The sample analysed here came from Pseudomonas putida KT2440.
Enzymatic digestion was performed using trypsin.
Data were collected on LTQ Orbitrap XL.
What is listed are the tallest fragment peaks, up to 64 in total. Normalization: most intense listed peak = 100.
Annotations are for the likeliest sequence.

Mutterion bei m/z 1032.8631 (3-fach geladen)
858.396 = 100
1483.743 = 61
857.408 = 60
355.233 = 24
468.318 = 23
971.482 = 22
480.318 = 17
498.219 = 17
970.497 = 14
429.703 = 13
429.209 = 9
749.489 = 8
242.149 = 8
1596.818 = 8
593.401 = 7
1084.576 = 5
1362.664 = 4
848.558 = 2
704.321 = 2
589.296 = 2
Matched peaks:
429.70  y8^2
480.32  b5
498.22  PEGVD internal
589.30  y5
593.40  b6
704.32  y6
749.49  b8
848.56  b9
858.40  y8
971.48  y9
1084.58  y10
1362.66  y12
1483.74  y29-17^2
Candidate: LGIPVIGVVDTNSSPEGVDYIIPGN[Deamidated]DDAIR, probability 85%; alternatively other, probability 15%
Mods: deamidation on N25
Chemical formula: C136H218N34O48
Explained intensity: 64%
Cleavages seen: 10 of 29
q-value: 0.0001
Protein match: Small ribosomal subunit protein uS2 (rpsB, Q88MI0)
Location: 179-208